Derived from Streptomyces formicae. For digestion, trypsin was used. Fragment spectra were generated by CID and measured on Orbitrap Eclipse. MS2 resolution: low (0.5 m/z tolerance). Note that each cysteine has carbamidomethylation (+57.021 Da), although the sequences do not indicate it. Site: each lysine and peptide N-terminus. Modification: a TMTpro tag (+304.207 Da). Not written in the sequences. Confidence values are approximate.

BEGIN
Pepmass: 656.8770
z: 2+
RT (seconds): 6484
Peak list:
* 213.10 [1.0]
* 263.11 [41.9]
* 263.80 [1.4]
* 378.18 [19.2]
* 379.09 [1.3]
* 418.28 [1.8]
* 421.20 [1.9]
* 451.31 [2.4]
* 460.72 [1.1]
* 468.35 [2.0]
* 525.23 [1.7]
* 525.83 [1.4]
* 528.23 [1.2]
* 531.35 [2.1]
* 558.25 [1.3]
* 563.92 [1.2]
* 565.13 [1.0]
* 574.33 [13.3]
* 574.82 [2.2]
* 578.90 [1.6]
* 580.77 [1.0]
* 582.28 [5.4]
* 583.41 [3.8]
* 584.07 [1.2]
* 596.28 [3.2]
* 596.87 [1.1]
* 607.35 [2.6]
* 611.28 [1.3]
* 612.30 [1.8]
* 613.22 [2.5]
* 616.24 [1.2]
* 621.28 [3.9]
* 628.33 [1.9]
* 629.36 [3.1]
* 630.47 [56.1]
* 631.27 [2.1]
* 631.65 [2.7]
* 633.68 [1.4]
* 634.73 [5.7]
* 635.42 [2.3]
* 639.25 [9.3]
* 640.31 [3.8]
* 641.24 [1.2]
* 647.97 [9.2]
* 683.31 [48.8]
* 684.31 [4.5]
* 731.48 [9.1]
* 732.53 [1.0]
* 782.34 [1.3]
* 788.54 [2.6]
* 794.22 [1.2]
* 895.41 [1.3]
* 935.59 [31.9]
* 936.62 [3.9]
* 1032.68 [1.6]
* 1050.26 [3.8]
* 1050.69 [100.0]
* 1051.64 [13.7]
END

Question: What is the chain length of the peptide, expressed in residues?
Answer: The peptide has 9 residues.

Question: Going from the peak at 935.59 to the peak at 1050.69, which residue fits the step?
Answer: gap=115.10; residue=aspartate (D); residue mass=115.03

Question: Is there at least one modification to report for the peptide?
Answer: No.

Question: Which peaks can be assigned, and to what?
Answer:
ion	m/z
b7	1050.69
b3	630.47
y6	683.31
y2	263.11
b6	935.59
y3	378.18
b7 M+1	1051.64
precursor-H2O²⁺	647.97
b4	731.48
y5	582.28
y6 M+1	684.31
b6 M+1	936.62
b5	788.54
b2	531.35
y3 M+1	379.09
b4 M+1	732.53

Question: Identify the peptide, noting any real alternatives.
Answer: ILVTGFDPF
Estimated confidence: high

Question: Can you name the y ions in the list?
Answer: y2, y3, y5 and y6.

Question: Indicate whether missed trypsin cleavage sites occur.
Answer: No site was missed.